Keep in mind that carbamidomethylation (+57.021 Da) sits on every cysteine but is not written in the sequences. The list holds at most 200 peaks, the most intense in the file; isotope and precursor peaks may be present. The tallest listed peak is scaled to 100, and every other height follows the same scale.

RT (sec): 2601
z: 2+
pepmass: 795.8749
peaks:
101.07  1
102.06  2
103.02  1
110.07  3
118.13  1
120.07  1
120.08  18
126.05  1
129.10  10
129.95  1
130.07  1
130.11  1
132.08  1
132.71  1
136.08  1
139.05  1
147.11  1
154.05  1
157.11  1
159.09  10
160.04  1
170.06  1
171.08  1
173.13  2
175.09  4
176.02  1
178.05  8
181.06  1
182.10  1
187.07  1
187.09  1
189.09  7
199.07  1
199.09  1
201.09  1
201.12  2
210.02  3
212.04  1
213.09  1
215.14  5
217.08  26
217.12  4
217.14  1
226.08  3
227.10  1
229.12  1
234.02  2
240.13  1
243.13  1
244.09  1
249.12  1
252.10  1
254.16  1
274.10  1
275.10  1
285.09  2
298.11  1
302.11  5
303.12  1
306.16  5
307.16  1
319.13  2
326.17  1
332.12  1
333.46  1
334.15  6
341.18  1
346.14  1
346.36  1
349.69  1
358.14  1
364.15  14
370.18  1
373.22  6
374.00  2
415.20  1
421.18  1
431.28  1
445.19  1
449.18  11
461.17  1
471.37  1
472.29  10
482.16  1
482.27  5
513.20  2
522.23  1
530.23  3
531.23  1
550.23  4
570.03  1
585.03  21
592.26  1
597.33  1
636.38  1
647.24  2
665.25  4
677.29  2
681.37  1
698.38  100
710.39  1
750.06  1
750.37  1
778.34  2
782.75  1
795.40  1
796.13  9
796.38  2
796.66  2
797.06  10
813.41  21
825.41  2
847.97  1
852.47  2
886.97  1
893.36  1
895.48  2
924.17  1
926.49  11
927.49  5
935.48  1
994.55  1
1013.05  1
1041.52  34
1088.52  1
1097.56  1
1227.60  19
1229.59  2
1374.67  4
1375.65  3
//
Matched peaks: 217.12: y2; 373.22: y3; 472.29: y4; 698.38: y6; 349.69: y6++; 813.41: y7; 926.49: y8; 1041.52: y9; 1227.60: y10; 1374.67: y11; 217.08: b2; 364.15: b3; 550.23: b4; 665.25: b5; 778.34: b6; 893.36: b7; 102.06: y1-H2O; 341.18: y6-NH3++; 199.07: b2-H2O; 346.14: b3-H2O; 647.24: b5-H2O; 189.09: a2; 201.12: int DL-CO; 213.09: int DP; 227.10: int PE; 229.12: int DL; 254.16: int RP; 302.11: int WD; 306.16: int FW-CO; 326.17: int LDP; 334.15: int FW; 415.20: int WDL; 449.18: int FWD; 482.27: int PEVR; 530.23: int WDLD; 120.08: Imm-F; 159.09: Imm-W; 303.12: int WD iso1; 307.16: int FW-CO iso1; 531.23: int WDLD iso1
ID: SEFWDLDPEVRPT, 99%
Modifications: none | Chemical formula: C72H103N17O24 | Precursor error: -0.6 ppm | Protein match: Apolipoprotein C-III (APOC3, P02656) | Location: 82-94 | Stretches of unproven order: S1-E2, P8-E9, P12-T13

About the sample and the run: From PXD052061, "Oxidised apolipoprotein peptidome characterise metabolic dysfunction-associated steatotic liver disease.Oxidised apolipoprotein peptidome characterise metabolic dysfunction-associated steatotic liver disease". Sample: Homo sapiens. Sample details: material: serum. The peptides were measured without protease digestion. These spectra were measured on Q Exactive.